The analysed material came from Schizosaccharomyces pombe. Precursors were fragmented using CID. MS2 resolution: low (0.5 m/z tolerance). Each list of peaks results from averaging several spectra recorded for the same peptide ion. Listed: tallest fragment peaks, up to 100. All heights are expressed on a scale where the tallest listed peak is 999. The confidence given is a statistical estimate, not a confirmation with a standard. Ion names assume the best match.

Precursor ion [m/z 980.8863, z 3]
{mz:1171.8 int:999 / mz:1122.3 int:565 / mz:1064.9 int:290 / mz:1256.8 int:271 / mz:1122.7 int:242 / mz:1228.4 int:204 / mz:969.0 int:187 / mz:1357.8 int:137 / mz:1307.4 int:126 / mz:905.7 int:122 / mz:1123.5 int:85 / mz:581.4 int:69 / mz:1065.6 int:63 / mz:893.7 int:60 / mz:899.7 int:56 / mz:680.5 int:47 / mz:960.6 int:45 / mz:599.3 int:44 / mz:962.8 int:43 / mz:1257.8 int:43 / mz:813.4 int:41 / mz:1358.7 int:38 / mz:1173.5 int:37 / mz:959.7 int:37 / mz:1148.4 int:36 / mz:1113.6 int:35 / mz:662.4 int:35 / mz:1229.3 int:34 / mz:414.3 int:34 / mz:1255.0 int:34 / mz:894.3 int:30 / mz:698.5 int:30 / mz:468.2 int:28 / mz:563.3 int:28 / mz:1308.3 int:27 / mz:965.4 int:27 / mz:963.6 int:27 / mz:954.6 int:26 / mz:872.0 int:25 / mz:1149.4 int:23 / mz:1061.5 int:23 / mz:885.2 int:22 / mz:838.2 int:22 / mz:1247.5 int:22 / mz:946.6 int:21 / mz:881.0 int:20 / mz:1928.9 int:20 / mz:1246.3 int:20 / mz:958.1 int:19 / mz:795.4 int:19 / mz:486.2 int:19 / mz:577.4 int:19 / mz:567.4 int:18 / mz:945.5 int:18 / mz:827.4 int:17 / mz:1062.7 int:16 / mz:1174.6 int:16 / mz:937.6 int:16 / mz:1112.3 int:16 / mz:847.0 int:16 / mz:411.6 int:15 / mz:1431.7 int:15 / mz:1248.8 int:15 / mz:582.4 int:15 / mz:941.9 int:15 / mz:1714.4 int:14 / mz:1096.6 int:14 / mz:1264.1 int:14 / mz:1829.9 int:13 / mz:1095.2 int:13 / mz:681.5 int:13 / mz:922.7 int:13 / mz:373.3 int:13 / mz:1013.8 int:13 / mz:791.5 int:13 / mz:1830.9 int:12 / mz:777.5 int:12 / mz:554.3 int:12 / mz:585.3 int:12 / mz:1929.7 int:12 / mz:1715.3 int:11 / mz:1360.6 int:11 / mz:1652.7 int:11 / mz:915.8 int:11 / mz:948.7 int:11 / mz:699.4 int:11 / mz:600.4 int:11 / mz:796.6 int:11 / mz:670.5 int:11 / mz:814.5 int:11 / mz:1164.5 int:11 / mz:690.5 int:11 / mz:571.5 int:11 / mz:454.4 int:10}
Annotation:
mz,ion
468.2,b5-H2O
599.3,b6
600.4,b6 isotope
680.5,b7-H2O
681.5,b7-H2O isotope
698.5,b7
699.4,b7 isotope
813.4,b8
814.5,b8 isotope
905.7,y27+++
959.7,y19++
1061.5,y9
1062.7,y9 isotope
1064.9,y21++
1122.3,y22++
1148.4,y10
1149.4,y10 isotope
1171.8,y23++
1228.4,y24++
1256.8,y25++
1307.4,y26++
1357.8,y27++
Top candidate: ILTTGIVDPISAVASAALVSAYHLYPVAK
Confidence in the match: very strong, 99%
Modifications: none; Calculated mass: 2939.6372 Da; Bonds covered: 10 of 28; Protein's organism: Schizosaccharomyces pombe; Order taken from the database: P9-I10, S11-V19, A21-K29